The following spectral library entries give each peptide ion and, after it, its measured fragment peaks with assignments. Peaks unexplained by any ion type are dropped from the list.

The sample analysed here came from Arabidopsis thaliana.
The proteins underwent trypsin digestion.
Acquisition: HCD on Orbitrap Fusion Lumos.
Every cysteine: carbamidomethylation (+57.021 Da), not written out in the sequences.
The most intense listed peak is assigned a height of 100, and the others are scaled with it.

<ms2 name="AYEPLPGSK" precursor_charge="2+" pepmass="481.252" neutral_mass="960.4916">
<mz_array>129.102 130.086 136.075 147.112 207.113 234.146 235.108 242.114 265.119 291.167 293.115 299.683 364.151 370.209 388.220 501.306 598.358 709.392 727.402</mz_array>
<intensity_array>5 2 43 4 81 4 31 5 5 6 4 4 3 7 100 8 50 20 13</intensity_array>
<annotation>"y1-H2O" "y1-NH3" "immonium Y" "y1" "a2" "y2" "b2" "int PGS" "int YE-CO" "y3" "int YE" "y6^2" "b3" "y4-H2O" "y4" "y5" "y6" "y7-H2O" "y7"</annotation>
</ms2>
Estimated probability: 0.99

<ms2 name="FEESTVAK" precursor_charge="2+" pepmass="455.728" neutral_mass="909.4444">
<mz_array>120.080 129.102 130.086 147.112 201.123 218.150 249.123 277.119 505.295 634.341 763.383</mz_array>
<intensity_array>100 40 12 25 12 18 42 19 10 39 20</intensity_array>
<annotation>"immonium F" "y1-H2O" "y1-NH3" "y1" "y2-NH3" "y2" "a2" "b2" "y5" "y6" "y7"</annotation>
</ms2>
Estimated probability: 0.98

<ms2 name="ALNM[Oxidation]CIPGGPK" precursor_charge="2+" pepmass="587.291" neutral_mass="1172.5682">
<mz_array>129.102 147.112 157.133 185.128 226.156 262.086 299.171 301.185 446.208 455.263 495.231 568.345 728.379 811.417 875.414 989.453</mz_array>
<intensity_array>16 9 42 17 8 13 10 6 13 100 10 16 36 8 18 18</intensity_array>
<annotation>"y1-H2O" "y1" "a2" "b2" "y2-H2O" "int NM[Oxidation]" "b3" "y3" "b4" "y5" "y9^2" "y6" "y7" "y8-CH4SO" "y8" "y9"</annotation>
</ms2>
Estimated probability: 0.99

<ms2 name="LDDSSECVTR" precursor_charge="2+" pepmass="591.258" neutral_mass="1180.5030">
<mz_array>175.072 175.119 201.123 203.066 229.118 231.062 276.167 344.146 375.239 535.268 664.311 751.344 820.363 838.375 935.395 936.373 953.403 1050.419 1068.430</mz_array>
<intensity_array>4 19 47 6 48 9 18 22 7 34 29 62 7 63 10 7 100 9 92</intensity_array>
<annotation>"int SS" "y1" "a2" "int DS" "b2" "int DD" "y2" "b3" "y3" "y4" "y5" "y6" "y7-H2O" "y7" "y8-H2O" "y8-NH3" "y8" "y9-H2O" "y9"</annotation>
</ms2>
Estimated probability: 0.99

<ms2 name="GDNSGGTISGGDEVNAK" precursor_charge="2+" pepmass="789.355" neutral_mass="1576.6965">
<mz_array>129.102 147.113 173.056 202.081 218.148 287.100 315.166 332.193 356.122 374.130 414.125 431.262 471.148 542.300 560.308 571.211 732.350 876.407 989.495 1090.531 1147.561 1204.576 1291.595</mz_array>
<intensity_array>6 12 7 13 7 8 13 46 8 13 8 17 7 14 16 8 13 100 36 14 21 23 9</intensity_array>
<annotation>"y1-H2O" "y1" "b2" "int NS" "y2" "b3" "y3-NH3" "y3" "b4-H2O" "b4" "b5-NH3" "y4" "b6-NH3" "y5-H2O" "y5" "b7-H2O" "y7" "y9" "y10" "y11" "y12" "y13" "y14"</annotation>
</ms2>
Estimated probability: 0.99